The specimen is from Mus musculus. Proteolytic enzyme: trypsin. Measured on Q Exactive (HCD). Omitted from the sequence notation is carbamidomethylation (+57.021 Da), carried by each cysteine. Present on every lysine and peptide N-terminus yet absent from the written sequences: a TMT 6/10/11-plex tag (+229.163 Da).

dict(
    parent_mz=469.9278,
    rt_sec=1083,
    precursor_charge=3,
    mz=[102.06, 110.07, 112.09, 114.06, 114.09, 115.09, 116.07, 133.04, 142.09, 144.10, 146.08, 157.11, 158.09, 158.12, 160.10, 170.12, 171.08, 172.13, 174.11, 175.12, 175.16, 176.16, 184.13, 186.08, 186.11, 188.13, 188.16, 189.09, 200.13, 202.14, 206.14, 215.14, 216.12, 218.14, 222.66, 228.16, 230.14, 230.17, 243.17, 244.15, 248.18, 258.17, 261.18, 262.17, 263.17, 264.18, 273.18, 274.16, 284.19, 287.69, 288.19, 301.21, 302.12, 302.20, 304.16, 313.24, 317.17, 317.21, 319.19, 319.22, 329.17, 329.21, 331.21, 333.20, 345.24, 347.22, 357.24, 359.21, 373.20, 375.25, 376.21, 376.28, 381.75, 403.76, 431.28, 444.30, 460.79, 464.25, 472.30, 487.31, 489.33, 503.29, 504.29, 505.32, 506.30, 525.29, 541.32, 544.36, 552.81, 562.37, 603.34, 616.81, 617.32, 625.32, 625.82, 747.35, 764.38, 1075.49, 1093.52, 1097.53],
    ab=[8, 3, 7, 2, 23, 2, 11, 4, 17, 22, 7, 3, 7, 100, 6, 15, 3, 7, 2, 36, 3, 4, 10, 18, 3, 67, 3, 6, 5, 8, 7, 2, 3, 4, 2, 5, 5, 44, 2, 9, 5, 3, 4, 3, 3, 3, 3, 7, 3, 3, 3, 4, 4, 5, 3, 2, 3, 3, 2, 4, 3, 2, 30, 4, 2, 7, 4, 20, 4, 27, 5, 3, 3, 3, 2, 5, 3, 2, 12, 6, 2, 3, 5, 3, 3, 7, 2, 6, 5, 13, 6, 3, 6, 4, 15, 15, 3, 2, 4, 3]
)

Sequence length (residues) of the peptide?
Peptide length = 7 residues.

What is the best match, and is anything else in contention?
EICDKER (probable)

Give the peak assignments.
102.06 = E immonium, 112.09 = R-NH3 immonium, 133.04 = C(cam) immonium, 157.11 = y_1-H2O, 158.09 = y_1-NH3, 175.12 = y_1, 230.17 = intact tag, 304.16 = y_2, 331.21 = y_3^2, 359.21 = b_1, 444.30 = a_2, 464.25 = parent-NH3^3, 472.30 = b_2, 525.29 = y_6^2, 552.81 = b_5^2, 747.35 = b_4

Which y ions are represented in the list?
y1, y2, y3 and y6.

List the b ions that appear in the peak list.
b1, b2, b4 and b5.

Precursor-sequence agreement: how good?
Against the calculated m/z of 469.9271, the error is +1.6 ppm.